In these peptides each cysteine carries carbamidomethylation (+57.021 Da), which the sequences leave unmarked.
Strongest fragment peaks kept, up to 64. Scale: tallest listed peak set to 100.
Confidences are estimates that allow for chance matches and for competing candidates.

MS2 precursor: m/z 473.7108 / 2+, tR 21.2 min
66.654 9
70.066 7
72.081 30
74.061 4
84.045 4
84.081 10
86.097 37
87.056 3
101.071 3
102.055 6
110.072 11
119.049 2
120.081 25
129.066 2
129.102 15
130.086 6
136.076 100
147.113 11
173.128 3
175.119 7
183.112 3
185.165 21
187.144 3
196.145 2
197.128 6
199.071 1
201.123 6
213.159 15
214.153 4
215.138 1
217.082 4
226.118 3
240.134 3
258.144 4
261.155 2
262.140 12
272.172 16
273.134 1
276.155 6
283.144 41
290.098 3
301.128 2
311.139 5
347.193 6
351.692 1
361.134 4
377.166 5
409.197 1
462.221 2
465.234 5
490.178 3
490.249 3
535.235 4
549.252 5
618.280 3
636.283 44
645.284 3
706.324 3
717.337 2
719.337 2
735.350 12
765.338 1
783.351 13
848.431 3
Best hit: YFSSDAEK (very strong)
Modified residues: none; Formula: C42H59N9O16; Calculated monoisotopic mass: 945.4080 Da; Precursor mass error: -1.0 ppm; Intensity explained: 53%; Cleavages seen: 7 of 7; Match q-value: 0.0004; Observed mass: 945.407 Da; Residues whose order the peaks leave open: none
Matched peaks: {"immonium E-H2O": 84.045, "immonium K-NH3": 84.081, "immonium E": 102.055, "immonium F": 120.081, "y1-H2O": 129.102, "y1-NH3": 130.086, "immonium Y": 136.076, "y1": 147.113, "y2-H2O": 258.144, "y2": 276.155, "a2": 283.144, "int. SSD": 290.098, "b2": 311.139, "y3": 347.193, "int. SSDA": 361.134, "y4": 462.221, "y5": 549.252, "y6": 636.283, "y7-H2O": 765.338, "y7": 783.351}

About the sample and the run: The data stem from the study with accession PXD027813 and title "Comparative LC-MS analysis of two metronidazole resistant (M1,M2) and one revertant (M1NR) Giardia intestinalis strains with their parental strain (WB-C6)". The origin of the sample is Giardia lamblia ATCC 50803. Conditions of this sample: material: trophozoite cells; medium: TYI-S-33; strain: WB-C6; genotype: parental, metronidazole sensitive. The enzyme used for digestion was trypsin. These are HCD spectra acquired on Q Exactive Plus.